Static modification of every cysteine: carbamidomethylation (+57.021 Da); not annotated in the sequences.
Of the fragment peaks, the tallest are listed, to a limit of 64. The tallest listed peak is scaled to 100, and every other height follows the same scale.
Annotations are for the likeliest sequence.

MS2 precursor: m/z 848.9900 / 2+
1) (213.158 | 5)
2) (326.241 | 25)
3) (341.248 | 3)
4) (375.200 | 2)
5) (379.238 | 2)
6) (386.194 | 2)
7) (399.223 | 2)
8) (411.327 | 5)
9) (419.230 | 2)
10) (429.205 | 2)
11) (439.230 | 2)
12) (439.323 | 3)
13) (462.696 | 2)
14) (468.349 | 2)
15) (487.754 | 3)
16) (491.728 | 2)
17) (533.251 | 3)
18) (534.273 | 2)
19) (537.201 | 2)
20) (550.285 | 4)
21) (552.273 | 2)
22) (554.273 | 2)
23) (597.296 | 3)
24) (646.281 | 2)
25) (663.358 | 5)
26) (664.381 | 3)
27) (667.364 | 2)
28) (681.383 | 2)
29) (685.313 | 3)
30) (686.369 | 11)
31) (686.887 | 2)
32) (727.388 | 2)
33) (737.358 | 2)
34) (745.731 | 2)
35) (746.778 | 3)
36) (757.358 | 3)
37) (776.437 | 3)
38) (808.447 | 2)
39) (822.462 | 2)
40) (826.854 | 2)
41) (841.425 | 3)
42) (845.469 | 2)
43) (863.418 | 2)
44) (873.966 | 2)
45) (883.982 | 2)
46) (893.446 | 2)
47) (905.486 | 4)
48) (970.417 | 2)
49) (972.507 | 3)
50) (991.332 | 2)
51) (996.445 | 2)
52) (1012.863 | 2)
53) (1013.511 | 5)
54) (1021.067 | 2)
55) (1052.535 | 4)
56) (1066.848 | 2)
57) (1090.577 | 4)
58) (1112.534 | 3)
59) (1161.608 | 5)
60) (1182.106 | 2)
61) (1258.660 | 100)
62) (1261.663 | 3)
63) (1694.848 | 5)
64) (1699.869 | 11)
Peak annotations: 1258.660 is y11, 326.241 is b3, 686.369 is y12 2+, 411.327 is a4, 663.358 is y5, 213.158 is b2, 1161.608 is y10, 1090.577 is y9, 550.285 is y4, 905.486 is y7, 533.251 is y4-NH3, 776.437 is y6, 439.323 is b4, 419.230 is y3
Sequences that fit:
- IVLIPAGQEIIMPFR (confidence 0.99)
Modified residues: none | Mass error: -5.4 ppm | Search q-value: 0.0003 | Protein match: IQ motif and ubiquitin-like domain-containing protein (Iqub, Q8CDK3) | Protein's organism: Mus musculus | Residues whose order the peaks leave open: I1-V2, G7-Q8, P13-R15

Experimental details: Sample organism: Mus musculus. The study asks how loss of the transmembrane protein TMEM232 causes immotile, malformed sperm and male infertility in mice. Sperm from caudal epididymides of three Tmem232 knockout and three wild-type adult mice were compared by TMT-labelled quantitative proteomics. Conditions of this sample: material: sperm from caudal epididymis; time: 8 weeks old; multiplexed genotypes: Tmem232 knockout and wild type. The digestion used trypsin. Data acquired on timsTOF Pro. Note that fragments of known charge are reported as if singly charged.